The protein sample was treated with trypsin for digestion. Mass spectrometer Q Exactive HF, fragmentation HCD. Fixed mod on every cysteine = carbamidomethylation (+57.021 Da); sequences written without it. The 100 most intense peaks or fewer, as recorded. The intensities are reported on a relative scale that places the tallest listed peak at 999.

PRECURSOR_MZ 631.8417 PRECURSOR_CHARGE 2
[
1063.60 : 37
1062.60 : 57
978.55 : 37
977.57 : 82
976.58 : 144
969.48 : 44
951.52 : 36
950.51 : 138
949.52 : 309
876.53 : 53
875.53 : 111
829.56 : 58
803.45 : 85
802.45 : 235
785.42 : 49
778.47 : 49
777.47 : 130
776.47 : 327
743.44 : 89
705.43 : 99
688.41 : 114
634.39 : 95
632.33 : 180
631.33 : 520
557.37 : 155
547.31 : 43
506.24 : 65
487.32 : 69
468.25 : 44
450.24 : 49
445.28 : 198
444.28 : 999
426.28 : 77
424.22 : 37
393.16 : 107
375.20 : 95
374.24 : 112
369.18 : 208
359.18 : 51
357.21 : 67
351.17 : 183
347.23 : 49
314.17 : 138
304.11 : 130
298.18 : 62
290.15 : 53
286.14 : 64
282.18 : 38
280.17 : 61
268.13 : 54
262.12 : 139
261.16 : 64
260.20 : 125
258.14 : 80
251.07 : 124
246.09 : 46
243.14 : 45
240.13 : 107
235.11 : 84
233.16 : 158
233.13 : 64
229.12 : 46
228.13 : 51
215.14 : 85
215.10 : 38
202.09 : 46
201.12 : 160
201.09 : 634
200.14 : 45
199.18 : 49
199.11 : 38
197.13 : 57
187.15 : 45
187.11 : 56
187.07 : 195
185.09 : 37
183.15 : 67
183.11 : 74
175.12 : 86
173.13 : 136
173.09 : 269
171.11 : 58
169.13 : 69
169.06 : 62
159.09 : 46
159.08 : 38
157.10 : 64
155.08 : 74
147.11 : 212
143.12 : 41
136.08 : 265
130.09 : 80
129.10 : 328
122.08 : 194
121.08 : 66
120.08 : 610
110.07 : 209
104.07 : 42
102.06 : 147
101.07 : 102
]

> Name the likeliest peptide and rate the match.
AEIFNMIPSLK
Estimated confidence: 99%

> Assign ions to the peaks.
147.11 is y_1+ +K | 260.20 is y_2+ +L | 347.23 is y_3+ +S | 444.28 is y_4+ +P | 557.37 is y_5+ +I | 688.41 is y_6+ +M | 802.45 is y_7+ +N | 949.52 is y_8+ +F | 1062.60 is y_9+ +I | 201.09 is b_2+ +AE | 314.17 is b_3+ +I | 129.10 is y_1-H2O+ | 130.09 is y_1-NH3+ | 785.42 is y_7-NH3+ | 173.09 is a_2+ | 280.17 is internal IPS-H2O | 298.18 is internal IPS | 359.18 is internal NMI | 393.16 is internal FNM | 506.24 is internal IFNM | 102.06 is imm E | 120.08 is imm F | 121.08 is imm F iso1 | 202.09 is b_2+ iso1 | 445.28 is y_4+ iso1 | 803.45 is y_7+ iso1 | 950.51 is y_8+ iso1 | 951.52 is y_8+ iso2 | 1063.60 is y_9+ iso1

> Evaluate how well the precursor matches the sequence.
The error is -4.1 ppm relative to the theoretical m/z of 631.8443.

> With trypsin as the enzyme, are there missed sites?
There are none.